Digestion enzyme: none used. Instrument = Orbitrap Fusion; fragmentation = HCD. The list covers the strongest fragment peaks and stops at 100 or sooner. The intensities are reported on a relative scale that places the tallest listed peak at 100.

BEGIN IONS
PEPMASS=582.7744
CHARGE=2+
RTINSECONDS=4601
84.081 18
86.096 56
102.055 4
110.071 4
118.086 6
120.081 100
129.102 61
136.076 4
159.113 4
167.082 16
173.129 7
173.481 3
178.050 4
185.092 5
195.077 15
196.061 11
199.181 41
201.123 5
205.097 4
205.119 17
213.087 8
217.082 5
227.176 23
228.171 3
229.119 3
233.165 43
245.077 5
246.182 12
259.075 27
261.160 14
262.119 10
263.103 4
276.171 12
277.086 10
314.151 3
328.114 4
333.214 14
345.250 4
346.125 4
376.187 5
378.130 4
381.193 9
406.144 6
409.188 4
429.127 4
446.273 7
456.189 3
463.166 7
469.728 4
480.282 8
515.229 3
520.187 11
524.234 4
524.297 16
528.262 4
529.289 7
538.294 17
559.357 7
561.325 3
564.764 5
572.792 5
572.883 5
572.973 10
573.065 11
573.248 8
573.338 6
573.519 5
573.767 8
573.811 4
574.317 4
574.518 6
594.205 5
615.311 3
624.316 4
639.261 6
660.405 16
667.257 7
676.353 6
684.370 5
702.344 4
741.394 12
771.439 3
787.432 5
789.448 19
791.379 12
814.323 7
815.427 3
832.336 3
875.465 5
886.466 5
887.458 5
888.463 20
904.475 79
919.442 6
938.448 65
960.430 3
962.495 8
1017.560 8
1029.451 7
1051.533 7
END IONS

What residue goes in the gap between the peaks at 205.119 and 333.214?
The gap equals 128.095 and corresponds to lysine (K), which has a residue mass of 128.095.

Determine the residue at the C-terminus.
Valine [V].

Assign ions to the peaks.
* 118.086 = y1
* 205.119 = y2
* 333.214 = y3
* 480.282 = y4
* 684.370 = y6
* 741.394 = y7
* 888.463 = y8
* 277.086 = b2
* 832.336 = b7
* 960.430 = b8
* 524.234 = b9 2+
* 213.087 = b2-CH4SO
* 259.075 = b2-H2O
* 406.144 = b3-H2O
* 463.166 = b4-H2O
* 520.187 = b5-H2O
* 667.257 = b6-H2O
* 814.323 = b7-H2O
* 1029.451 = b9-H2O
* 515.229 = b9-H2O 2+
* 102.055 = a1
* 573.767 = precursor-H2O 2+
* 262.119 = int FGG
* 409.188 = int FGGF
* 84.081 = immonium K-NH3
* 120.081 = immonium F

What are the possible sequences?
EM(ox)FGGFFKSV
Estimated probability: 99%
Also possible: none
Likely interfering peptide: FLDETLRSLA, 2+, precursor 582.82. Ions: b2 261.160, b3 376.187, y4 446.273, y5 559.357, y6 660.405, y7 789.448, b7 875.465, y8 904.475, b8 962.495, y9 1017.560